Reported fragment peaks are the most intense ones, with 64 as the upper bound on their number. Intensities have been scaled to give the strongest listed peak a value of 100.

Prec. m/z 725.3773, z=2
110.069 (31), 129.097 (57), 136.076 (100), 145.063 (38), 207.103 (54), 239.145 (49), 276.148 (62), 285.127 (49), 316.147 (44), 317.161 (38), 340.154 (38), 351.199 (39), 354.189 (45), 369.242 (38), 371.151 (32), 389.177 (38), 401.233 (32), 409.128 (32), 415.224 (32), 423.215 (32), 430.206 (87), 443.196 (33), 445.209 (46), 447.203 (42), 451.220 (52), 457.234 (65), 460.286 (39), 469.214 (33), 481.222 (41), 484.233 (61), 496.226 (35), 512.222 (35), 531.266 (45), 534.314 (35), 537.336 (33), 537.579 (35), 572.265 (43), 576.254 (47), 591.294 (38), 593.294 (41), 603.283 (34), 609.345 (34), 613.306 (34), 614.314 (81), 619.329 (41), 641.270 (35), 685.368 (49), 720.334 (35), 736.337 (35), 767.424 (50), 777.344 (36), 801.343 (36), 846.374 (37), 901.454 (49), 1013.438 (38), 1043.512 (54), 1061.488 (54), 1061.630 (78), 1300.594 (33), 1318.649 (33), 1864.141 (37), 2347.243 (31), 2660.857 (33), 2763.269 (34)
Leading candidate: LGMLAGAATGM[+15.9949]ALGSL
Reliability: 0.90
Also possible: none
Modifications: oxidation on M11; Elemental formula: C61H108N16O20S2; Mass error: +2.3 ppm; Intensity explained: 16%; Observed mass: 1448.740 Da; Residues whose order the peaks leave open: L1-L4, A5-A7, T9-M11, G14-S15
Interpreted peaks: b7 at 614.314, y3 at 276.148, b12 at 1061.488, b12-18 at 1043.512, b8 at 685.368, y5 at 460.286, b15 at 1318.649, b15-18 at 1300.594, b4 at 415.224

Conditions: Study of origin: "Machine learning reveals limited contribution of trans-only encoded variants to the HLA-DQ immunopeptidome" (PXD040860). The biological source of the sample is Homo sapiens. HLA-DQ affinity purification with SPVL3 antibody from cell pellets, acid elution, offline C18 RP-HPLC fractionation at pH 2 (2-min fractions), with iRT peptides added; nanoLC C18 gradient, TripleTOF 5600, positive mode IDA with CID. Sample details: run type: fraction series; strain: IHW09013; material: HLA-homozygous B lymphoblastoid cells; medium: RPMI with 15% fetal bovine serum and sodium pyruvate; extract: HLA-DQ-bound peptides (SPVL3 antibody affinity eluate); fraction: RP-HPLC fraction 27. The peptides were measured without protease digestion. The spectra were recorded on TripleTOF 5600.